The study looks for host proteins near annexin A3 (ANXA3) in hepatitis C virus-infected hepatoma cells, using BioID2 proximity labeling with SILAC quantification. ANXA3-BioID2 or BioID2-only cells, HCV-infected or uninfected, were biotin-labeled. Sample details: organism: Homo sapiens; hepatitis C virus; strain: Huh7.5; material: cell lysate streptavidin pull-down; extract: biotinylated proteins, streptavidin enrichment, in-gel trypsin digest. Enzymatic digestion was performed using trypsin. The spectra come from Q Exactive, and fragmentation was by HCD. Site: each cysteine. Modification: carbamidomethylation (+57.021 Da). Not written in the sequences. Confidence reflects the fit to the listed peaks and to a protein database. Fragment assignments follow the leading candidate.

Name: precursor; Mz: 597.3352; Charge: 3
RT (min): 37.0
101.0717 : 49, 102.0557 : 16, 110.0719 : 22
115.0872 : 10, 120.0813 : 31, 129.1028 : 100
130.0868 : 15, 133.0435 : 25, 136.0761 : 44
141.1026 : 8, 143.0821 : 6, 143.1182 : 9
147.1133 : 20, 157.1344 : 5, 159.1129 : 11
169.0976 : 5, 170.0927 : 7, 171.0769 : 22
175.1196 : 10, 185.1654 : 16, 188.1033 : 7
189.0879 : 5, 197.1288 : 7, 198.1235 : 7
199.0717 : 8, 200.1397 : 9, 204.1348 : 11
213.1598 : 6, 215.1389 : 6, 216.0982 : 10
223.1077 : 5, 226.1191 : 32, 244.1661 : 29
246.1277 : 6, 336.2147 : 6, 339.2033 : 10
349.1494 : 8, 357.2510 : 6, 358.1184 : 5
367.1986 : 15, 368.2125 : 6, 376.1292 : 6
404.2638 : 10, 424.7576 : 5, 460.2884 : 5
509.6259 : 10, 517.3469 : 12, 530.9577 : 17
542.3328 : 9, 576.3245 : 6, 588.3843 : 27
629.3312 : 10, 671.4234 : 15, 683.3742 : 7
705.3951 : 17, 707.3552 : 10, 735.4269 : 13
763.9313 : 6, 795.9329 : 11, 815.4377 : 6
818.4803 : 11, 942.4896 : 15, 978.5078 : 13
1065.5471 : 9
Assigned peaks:
y1 147.11
y3 404.26
y4 517.35
y5 588.38
y6 735.43
y6^2 368.21
y7^2 424.76
y12^2 683.37
y14^2 795.93
y14^3 530.96
b2 200.14
b9 942.49
y1-H2O 129.10
y1-NH3 130.09
y6-CH4SO 671.42
y6-CH4SO^2 336.21
y14-CH4SO^2 763.93
immonium Q 101.07
immonium E 102.06
Hits:
- KAPQLTSSELM(ox)AITRK (very strong, 99%)
PTMs: oxidation on M11
Monoisotopic mass: 1788.9768 Da
Residues whose order the peaks leave open: K1-A2, P3-Q4, L5-E9, T14-R15